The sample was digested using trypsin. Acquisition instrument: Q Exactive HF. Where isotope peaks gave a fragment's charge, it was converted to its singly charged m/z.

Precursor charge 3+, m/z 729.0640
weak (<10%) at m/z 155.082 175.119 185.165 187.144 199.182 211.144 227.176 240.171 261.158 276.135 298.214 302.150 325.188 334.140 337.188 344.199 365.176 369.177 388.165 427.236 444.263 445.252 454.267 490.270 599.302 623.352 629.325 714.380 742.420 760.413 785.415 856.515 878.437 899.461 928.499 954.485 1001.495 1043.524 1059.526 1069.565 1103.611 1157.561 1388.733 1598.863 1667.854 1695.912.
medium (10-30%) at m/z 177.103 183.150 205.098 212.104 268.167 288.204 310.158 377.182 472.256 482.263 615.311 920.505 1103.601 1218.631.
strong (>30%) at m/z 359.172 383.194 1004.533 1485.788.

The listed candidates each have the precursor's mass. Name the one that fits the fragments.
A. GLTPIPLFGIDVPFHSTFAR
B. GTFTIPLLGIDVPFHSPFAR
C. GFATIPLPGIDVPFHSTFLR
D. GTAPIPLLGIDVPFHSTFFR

C (GFATIPLPGIDVPFHSTFLR). The matched b and y ions number 1 for A, 4 for B, 15 for C and 1 for D.

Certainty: 99%
What each peak is: 175.119 y1; 288.204 y2; 623.352 y5; 760.413 y6; 1004.533 y8; 1103.601 y9; 1218.631 y10; 1388.733 y12; 1485.788 y13; 1598.863 y14; 1695.912 y15; 205.098 b2; 276.135 b3; 377.182 b4; 490.270 b5; 359.172 b4-H2O; 472.256 b5-H2O; 177.103 a2; 155.082 internal PG; 183.150 internal IP-CO; 211.144 internal IP; 261.158 internal FL; 268.167 internal LPG; 344.199 internal VPF; 383.194 internal PGID; 482.263 internal PGIDV